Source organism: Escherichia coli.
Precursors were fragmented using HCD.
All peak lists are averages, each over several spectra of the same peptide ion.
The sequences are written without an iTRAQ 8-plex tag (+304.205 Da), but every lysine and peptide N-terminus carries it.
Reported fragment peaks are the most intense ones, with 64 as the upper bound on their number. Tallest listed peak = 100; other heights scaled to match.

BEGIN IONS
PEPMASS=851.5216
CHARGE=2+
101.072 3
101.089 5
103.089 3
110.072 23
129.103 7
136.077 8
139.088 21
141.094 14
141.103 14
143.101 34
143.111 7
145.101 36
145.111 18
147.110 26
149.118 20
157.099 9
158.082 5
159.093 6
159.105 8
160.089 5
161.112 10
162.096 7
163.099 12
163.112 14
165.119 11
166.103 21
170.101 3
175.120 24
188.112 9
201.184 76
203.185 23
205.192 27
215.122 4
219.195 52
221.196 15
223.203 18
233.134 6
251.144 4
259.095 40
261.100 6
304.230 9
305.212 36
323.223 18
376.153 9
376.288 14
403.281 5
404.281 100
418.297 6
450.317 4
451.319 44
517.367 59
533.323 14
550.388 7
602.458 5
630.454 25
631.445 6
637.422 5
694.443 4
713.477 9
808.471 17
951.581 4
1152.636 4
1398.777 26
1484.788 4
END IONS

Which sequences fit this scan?
VLITYGGGSVK, 99%

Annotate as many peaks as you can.
451.32 -> y1, 550.39 -> y2, 637.42 -> y3, 694.44 -> y4, 808.47 -> y6, 404.28 -> b1, 517.37 -> b2, 630.45 -> b3, 951.58 -> b6, 713.48 -> b4-H2O, 376.29 -> a1, 602.46 -> a3, 136.08 -> imm Y, 305.21 -> whole tag

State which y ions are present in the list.
y1, y2, y3, y4 and y6.

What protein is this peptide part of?
NADPH-dependent aldehyde reductase YqhD (yqhD, Q46856), residues 32 to 42.

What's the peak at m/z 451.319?
The identity of the m/z 451.319 peak is y1: the last residue (K), charge 1+.

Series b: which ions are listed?
b1, b2, b3 and b6.